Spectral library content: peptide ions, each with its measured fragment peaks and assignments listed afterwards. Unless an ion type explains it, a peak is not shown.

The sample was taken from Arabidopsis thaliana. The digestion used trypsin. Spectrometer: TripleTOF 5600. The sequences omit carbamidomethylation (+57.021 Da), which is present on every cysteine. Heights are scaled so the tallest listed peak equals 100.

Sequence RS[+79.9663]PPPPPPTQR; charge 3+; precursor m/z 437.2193
1. pic 112.086 / 12 R-NH3 immonium
2. pic 226.130 / 20 b2-H3PO4
3. pic 259.611 / 20 b4 2+
4. pic 308.135 / 12 b5 2+
5. pic 323.183 / 100 b3-H3PO4
6. pic 324.107 / 52 b2
7. pic 404.222 / 12 y3
8. pic 420.234 / 25 b4-H3PO4
9. pic 421.164 / 20 b3
10. pic 490.219 / 8 a4
11. pic 501.278 / 63 y4
12. pic 518.211 / 52 b4
13. pic 598.329 / 52 y5
14. pic 695.385 / 16 y6
Conf.: near certain, 99%

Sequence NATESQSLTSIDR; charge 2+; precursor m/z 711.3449
1. pic 290.151 / 17 y2
2. pic 416.179 / 38 b4
3. pic 490.268 / 64 y4
4. pic 591.317 / 29 y5
5. pic 618.806 / 23 y11 2+
6. pic 702.352 / 18 precursor-H2O 2+
7. pic 704.384 / 52 y6
8. pic 791.428 / 69 y7
9. pic 915.412 / 12 b9-NH3
10. pic 919.496 / 38 y8
11. pic 932.433 / 23 b9
12. pic 1006.515 / 100 y9
13. pic 1135.562 / 69 y10
14. pic 1236.607 / 64 y11
Conf.: near certain, 99%